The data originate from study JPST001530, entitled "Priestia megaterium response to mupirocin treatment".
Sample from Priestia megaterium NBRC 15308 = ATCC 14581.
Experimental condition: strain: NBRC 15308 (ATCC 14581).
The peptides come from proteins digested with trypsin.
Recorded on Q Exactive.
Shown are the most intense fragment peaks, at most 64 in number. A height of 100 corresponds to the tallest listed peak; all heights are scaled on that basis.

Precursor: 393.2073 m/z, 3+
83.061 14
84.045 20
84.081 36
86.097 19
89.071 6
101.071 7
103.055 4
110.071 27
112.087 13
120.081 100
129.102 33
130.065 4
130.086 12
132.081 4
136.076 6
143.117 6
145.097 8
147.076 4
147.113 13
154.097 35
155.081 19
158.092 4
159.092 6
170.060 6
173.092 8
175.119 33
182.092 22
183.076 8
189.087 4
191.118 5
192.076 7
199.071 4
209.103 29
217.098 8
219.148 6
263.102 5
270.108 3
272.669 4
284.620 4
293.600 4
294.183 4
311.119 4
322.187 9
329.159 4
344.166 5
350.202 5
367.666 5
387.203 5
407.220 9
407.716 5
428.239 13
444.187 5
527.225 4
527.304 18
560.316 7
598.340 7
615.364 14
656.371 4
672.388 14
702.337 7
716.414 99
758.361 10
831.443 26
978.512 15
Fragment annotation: y1+ at 175.119 | y4++ at 272.669 | y5+ at 615.364 | y6+ at 716.414 | y7+ at 831.443 | y8+ at 978.512 | y1-NH3+ at 158.092 | y3-NH3+ at 428.239 | y4-NH3+ at 527.304 | y5-NH3+ at 598.340 | y6-NH3++ at 350.202 | y7-H2O++ at 407.220 | y7-NH3++ at 407.716 | b2-H2O+ at 182.092 | b2-NH3+ at 183.076 | b3-H2O+ at 329.159 | b4-H2O+ at 444.187 | a1+ at 101.071 | prec-H2O+++ at 387.203 | internal-TA-CO at 145.097 | internal-TA-H2O at 155.081 | internal-TA at 173.092 | internal-FD at 263.102 | immonium Q-NH3 at 84.045 | immonium R-NH3 at 112.087 | immonium F at 120.081
Interpretation: QAFDTAVNRR [99%]
Mods: none
Theoretical neutral mass: 1176.6000 Da
Matched intensity: 56%
Bonds covered: 6 of 9
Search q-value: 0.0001
From protein: 3-isopropylmalate dehydrogenase (leuB, A0A0B6AJ05)
Organism: Priestia megaterium